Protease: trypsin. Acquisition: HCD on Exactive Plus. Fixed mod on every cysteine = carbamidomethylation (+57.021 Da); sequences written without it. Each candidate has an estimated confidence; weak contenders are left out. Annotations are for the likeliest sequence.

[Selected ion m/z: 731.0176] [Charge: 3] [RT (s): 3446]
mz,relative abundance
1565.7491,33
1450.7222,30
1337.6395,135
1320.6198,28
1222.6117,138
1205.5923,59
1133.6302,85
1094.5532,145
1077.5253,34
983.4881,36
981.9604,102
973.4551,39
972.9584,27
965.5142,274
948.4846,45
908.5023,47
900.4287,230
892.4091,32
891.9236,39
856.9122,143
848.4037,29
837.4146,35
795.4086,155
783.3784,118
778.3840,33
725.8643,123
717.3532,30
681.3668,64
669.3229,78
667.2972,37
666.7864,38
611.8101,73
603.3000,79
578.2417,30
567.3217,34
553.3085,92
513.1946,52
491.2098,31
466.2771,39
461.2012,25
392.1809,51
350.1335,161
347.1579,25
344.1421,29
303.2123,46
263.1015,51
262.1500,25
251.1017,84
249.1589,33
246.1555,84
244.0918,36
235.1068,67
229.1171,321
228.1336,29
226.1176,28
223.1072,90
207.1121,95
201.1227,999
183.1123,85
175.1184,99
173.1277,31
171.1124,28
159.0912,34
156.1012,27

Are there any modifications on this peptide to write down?
No, there is none to report.

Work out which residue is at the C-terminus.
Lysine, written K.

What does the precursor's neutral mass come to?
2190.031 Da, from (m/z − 1.00728) × 3.

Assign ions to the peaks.
  303.2123 y(2) +RK
  466.2771 y(3) +Y
  553.3085 y(4) +S
  681.3668 y(5) +Q
  795.4086 y(6) +N
  965.5142 y(8) +GL
  1094.5532 y(9) +E
  1222.6117 y(10) +Q
  611.8101 y(10)^2+
  1337.6395 y(11) +D
  669.3229 y(11)^2+
  1450.7222 y(12) +L
  725.8643 y(12)^2+
  1565.7491 y(13) +D
  783.3784 y(13)^2+
  856.9122 y(14)^2+ +F
  900.4287 y(15)^2+ +S
  981.9604 y(16)^2+ +Y
  229.1171 b(2) +DL
  392.1809 b(3) +Y
  778.3840 y(6)-NH3
  948.4846 y(8)-NH3
  1077.5253 y(9)-NH3
  1205.5923 y(10)-NH3
  603.3000 y(10)-NH3^2+
  1320.6198 y(11)-NH3
  717.3532 y(12)-NH3^2+
  848.4037 y(14)-NH3^2+
  891.9236 y(15)-NH3^2+
  972.9584 y(16)-H2O^2+
  973.4551 y(16)-NH3^2+
  461.2012 b(4)-H2O
  201.1227 a(2)
  171.1124 internal GL
  207.1121 internal SF-CO
  223.1072 internal YS-CO
  228.1336 internal LN
  235.1068 internal SF
  244.0918 internal DQ
  251.1017 internal YS
  263.1015 internal FD
  344.1421 internal DLD
  350.1335 internal SFD
  491.2098 internal FDLD
  513.1946 internal YSFD

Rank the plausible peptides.
1. DLYSFDLDQEGLNQSYRK, probability 99%

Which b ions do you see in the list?
b2 and b3.

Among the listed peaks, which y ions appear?
y2, y3, y4, y5, y6, y8, y9, y10, y11, y12, y13, y14, y15 and y16.

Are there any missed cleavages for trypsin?
After R17; 1 in total.